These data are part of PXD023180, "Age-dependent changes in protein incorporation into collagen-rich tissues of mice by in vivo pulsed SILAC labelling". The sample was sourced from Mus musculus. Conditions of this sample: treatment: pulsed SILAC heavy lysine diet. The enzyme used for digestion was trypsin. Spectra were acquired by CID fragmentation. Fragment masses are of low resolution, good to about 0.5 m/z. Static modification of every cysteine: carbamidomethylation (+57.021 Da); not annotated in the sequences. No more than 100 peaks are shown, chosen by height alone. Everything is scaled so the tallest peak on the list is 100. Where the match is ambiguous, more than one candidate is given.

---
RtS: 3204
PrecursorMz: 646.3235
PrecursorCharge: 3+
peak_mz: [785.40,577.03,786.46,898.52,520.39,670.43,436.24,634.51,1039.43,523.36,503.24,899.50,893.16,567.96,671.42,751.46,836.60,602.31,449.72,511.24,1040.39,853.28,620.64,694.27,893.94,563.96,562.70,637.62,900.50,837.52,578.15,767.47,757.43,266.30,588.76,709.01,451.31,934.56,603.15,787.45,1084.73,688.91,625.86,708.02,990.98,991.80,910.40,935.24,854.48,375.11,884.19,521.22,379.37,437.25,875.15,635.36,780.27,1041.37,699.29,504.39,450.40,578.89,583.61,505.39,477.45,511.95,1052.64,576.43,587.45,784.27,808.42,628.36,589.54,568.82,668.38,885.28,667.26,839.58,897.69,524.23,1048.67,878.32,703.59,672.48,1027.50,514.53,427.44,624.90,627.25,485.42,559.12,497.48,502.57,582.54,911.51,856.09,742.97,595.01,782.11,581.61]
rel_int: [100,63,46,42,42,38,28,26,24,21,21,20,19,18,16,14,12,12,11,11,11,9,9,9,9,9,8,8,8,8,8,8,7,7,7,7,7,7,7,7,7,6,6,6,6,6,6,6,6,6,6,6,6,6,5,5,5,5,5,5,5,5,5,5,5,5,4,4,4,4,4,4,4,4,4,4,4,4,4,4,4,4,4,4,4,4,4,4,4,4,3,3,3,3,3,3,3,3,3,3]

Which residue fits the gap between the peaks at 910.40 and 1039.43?
Gap of 129.03 observed, consistent with residue mass 129.04 for glutamate (E).

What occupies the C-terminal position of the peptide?
That is lysine (K).

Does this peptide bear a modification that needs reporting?
Yes. Modification entry: a heavy SILAC label on K5 and a heavy SILAC label on K19.

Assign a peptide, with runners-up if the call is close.
SGDGK(+6)SEDAGELDFSGLLK(+6) - 99%

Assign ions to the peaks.
y2 = 266.30 | y3 = 379.37 | y4 = 436.24 | y4 isotope = 437.25 | y8^2+ = 449.72 | b5 = 451.31 | b11-18^2+ = 511.24 | b11^2+ = 520.39 | y5 = 523.36 | y5 isotope = 524.23 | b12-18^2+ = 567.96 | b12^2+ = 577.03 | b13^2+ = 634.51 | b7 = 667.26 | y6 = 670.43 | y6 isotope = 671.42 | b15^2+ = 751.46 | y7-18 = 767.47 | y7 = 785.40 | y7 isotope = 786.46 | b17^2+ = 836.60 | b9 = 853.28 | b9 isotope = 854.48 | b18^2+ = 893.16 | y8 = 898.52 | y8 isotope = 899.50 | b10 = 910.40 | b10 isotope = 911.51 | y9 = 1027.50 | b11 = 1039.43 | b11 isotope = 1040.39

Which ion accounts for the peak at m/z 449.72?
You are looking at y8^2+ at m/z 449.72, which corresponds to the last 8 residues (LDFSGLLK), charge 2+.